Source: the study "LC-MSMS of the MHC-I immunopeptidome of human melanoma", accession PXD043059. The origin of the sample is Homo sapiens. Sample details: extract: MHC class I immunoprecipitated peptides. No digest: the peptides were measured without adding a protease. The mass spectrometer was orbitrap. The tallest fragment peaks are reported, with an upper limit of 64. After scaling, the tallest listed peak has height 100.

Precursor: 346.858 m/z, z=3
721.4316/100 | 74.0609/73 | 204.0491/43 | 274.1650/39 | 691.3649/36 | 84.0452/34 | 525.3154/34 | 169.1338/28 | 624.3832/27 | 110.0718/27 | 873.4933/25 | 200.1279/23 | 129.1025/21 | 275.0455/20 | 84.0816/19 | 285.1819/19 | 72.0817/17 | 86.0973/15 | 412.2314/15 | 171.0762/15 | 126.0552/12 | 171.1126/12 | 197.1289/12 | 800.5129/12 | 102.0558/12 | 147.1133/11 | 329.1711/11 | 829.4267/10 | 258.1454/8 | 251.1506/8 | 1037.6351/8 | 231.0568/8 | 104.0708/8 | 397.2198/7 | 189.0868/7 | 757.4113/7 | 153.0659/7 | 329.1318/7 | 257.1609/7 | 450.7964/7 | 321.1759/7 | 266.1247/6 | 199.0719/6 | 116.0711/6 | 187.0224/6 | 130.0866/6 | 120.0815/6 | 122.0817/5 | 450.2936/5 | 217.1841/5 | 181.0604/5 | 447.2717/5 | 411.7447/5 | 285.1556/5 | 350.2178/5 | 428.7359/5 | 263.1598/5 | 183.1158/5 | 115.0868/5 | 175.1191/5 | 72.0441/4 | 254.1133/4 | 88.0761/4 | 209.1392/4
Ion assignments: 72.0817 = imm. V, 74.0609 = y1(2+), 84.0452 = imm. E-H2O, 84.0816 = imm. K-NH3, 86.0973 = imm. L/I, 102.0558 = a1, 110.0718 = imm. H, 129.1025 = y1-H2O, 130.0866 = y1-NH3, 147.1133 = y1, 189.0868 = a2, 199.0719 = b2-H2O, 257.1609 = y2-H2O, 258.1454 = y2-NH3, 263.1598 = y4(2+), 350.2178 = internal-VLH, 411.7447 = y7(2+), 412.2314 = y3, 447.2717 = internal-PVLH, 525.3154 = y4, 624.3832 = y5, 721.4316 = y6
Shortlist:
* ESTPVLHQK 99%
Monoisotopic mass: 1037.5506 Da | Intensity explained: 49% | Bond coverage: 6 of 8 | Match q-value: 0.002 | Protein: Semaphorin-6D (SEMA6D, Q8NFY4) | Residues: 775-783 | Protein's organism: Homo sapiens | Measured neutral mass: 1037.552 Da